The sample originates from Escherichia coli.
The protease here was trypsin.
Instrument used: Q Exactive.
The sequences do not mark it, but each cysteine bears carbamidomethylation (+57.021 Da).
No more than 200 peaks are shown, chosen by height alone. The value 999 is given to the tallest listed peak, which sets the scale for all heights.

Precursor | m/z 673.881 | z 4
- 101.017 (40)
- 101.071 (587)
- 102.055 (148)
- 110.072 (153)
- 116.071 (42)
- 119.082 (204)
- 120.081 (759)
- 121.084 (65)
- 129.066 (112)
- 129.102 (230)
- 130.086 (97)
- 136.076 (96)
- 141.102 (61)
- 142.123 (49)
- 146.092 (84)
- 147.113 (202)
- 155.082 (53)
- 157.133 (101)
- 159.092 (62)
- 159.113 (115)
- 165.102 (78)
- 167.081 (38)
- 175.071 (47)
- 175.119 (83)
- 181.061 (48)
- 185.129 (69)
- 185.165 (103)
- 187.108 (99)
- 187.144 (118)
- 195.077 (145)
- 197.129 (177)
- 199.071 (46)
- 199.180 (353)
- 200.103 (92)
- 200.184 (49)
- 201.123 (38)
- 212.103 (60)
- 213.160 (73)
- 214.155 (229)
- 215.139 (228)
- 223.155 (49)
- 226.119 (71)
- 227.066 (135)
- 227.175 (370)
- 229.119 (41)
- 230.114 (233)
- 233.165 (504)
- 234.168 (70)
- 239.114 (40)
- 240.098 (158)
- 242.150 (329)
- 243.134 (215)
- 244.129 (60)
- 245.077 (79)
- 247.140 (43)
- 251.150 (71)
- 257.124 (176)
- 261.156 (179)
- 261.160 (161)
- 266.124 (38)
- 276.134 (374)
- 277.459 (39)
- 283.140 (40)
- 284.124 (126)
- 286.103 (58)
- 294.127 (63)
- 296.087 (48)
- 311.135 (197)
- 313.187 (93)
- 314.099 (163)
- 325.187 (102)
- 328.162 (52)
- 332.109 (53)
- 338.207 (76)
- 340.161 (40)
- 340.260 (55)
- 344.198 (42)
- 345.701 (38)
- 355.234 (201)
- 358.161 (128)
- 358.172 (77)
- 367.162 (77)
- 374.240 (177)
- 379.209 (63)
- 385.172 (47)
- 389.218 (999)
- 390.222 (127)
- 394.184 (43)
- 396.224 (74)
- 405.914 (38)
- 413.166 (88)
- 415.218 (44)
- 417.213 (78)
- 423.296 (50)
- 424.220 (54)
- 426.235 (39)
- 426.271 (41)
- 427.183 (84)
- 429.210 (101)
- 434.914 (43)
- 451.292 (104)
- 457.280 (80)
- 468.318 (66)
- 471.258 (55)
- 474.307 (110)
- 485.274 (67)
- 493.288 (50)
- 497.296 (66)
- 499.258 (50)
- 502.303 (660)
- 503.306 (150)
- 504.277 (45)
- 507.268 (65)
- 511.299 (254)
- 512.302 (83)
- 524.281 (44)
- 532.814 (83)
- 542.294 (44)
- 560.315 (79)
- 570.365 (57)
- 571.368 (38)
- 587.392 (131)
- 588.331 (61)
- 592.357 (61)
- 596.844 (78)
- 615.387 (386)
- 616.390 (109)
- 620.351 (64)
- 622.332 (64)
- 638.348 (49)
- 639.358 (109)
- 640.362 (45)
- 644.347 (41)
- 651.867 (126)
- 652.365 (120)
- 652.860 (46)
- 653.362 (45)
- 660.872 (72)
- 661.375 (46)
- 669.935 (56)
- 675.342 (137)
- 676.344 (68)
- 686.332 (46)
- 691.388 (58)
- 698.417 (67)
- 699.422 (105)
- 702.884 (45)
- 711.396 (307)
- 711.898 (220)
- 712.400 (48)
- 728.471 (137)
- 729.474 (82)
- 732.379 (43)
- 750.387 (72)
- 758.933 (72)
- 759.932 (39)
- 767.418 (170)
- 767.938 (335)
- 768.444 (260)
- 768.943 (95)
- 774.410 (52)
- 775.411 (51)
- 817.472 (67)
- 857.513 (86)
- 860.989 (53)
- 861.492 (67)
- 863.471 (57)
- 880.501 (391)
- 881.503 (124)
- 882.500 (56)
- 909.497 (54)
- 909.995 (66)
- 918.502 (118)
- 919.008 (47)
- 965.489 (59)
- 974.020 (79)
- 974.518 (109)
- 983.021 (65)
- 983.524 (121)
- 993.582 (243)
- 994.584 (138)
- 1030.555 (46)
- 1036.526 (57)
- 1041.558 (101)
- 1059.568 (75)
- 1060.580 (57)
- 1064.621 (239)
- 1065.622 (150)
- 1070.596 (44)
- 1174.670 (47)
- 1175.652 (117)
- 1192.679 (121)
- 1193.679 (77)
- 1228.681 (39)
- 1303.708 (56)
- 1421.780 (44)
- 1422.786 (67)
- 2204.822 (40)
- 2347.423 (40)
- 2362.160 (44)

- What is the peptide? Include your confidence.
  1. LFQLIIEDSVLTQQALLQQHLNK (very strong, 99%)

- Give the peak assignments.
  imm Q 101.071, imm E 102.055, imm H 110.072, imm F 120.081, imm F isotope 121.084, y1-H2O 129.102, y1-NH3 130.086, y1 147.113, int. AL-CO 157.133, int. SV-CO 159.113, int. AL 185.129, int. VL-CO 185.165, int. SV 187.108, int. LT-CO 187.144, int. LT-H2O 197.129, int. LI-CO 199.180, int. QA 200.103, int. LI-CO isotope 200.184, int. TQ-H2O 212.103, int. VL 213.160, int. QL-CO 214.155, int. LT 215.139, int. HL-CO 223.155, int. ED-H2O 227.066, int. LI 227.175, int. TQ 230.114, a2 233.165, a2 isotope 234.168, int. QL 242.150, int. IE 243.134, y2-NH3 244.129, int. ED 245.077, int. HL 251.150, int. QQ 257.124, y2 261.156, b2 261.160, int. QH 266.124, int. FQ 276.134, int. QAL 313.187, int. EDS-H2O 314.099, int. QQA 328.162, int. EDS 332.109, int. TQQ-H2O 340.161, int. LII 340.260, int. QLI 355.234, int. IED 358.161, int. TQQ 358.172, y3 374.240, int. QHL 379.209, b3 389.218, b3 isotope 390.222, int. QQH 394.184, int. DSVL 415.218, int. QALL 426.271, int. TQQA 429.210, int. QLII 468.318, int. LTQQ 471.258, a4 474.307, b4-NH3 485.274, y4-H2O 493.288, y8++ 497.296, b4 502.303, b4 isotope 503.306, int. LQQH 507.268, y4 511.299, y4 isotope 512.302, y9++ 532.814, a5 587.392, y10-NH3++ 588.331, y10++ 596.844, b5 615.387, b5 isotope 616.390, y5-NH3 622.332, y5 639.358, y5 isotope 640.362, y11++ 660.872, y11++ isotope 661.375, y12-NH3++ 702.884, y12++ 711.396, y12++ isotope 711.898, y12++ 2nd isotope 712.400, b6 728.471, b6 isotope 729.474, y6-NH3 750.387, y13-H2O++ 758.933, y6 767.418, y13++ 767.938, y13++ isotope 768.444, y13++ 2nd isotope 768.943, y14++ 817.472, b7 857.513, y15++ 860.989, y15++ isotope 861.492, y7-NH3 863.471, y7 880.501, y7 isotope 881.503, y7 2nd isotope 882.500, y16-H2O++ 909.497, y16-NH3++ 909.995, y16++ 918.502, y16++ isotope 919.008, y17-H2O++ 974.020, y17-NH3++ 974.518, y17++ 983.021, y17++ isotope 983.524, y8 993.582, y8 isotope 994.584, y18-H2O++ 1030.555, b9-H2O 1041.558, b9 1059.568, b9 isotope 1060.580, y9 1064.621, y9 isotope 1065.622, y10-NH3 1175.652, y10 1192.679, y10 isotope 1193.679, y11-NH3 1303.708, y12 1421.780, y12 isotope 1422.786

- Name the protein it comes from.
  Bifunctional chorismate mutase/prephenate dehydratase (pheA, P0A9J9), residues 76 to 98.

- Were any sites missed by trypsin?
  No.